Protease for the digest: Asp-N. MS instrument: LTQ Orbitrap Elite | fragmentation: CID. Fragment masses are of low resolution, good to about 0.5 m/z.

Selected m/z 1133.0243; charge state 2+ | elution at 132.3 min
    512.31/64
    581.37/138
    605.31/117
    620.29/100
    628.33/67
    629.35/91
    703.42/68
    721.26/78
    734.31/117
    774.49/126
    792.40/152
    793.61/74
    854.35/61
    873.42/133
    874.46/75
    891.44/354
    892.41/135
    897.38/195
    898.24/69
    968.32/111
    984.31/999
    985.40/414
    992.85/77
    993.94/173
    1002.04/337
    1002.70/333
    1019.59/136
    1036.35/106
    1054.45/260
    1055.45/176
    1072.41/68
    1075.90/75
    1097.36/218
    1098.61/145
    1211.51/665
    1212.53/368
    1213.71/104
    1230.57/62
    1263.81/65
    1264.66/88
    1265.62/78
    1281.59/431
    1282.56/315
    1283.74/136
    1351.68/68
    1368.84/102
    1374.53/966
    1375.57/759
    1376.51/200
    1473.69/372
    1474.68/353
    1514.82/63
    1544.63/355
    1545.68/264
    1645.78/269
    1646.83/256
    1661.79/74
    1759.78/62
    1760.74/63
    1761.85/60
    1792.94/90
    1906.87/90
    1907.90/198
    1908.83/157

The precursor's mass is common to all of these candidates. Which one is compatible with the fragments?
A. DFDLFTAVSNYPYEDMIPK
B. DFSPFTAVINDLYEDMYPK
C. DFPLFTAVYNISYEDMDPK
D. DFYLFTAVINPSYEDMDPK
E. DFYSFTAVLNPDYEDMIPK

(C)
Compare the matched b and y ions: 4 for A, 2 for B, 21 for C, 9 for D and 3 for E.

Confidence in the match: 99%
Interpreted peaks: 605.31 = y5, 620.29 = b5, 703.42 = b6-H2O, 721.26 = b6, 734.31 = y6, 792.40 = b7, 873.42 = b8-H2O, 874.46 = b8-H2O iso1, 891.44 = b8, 892.41 = b8 iso1, 897.38 = y7, 898.24 = y7 iso1, 984.31 = y8, 985.40 = y8 iso1, 992.85 = y17-H2O^2, 1002.04 = y17^2, 1054.45 = b9, 1055.45 = b9 iso1, 1097.36 = y9, 1211.51 = y10, 1212.53 = y10 iso1, 1264.66 = b11-NH3, 1265.62 = b11-NH3 iso1, 1281.59 = b11, 1282.56 = b11 iso1, 1351.68 = b12-NH3, 1374.53 = y11, 1375.57 = y11 iso1, 1473.69 = y12, 1474.68 = y12 iso1, 1544.63 = y13, 1545.68 = y13 iso1, 1645.78 = y14, 1646.83 = y14 iso1, 1792.94 = y15, 1906.87 = b16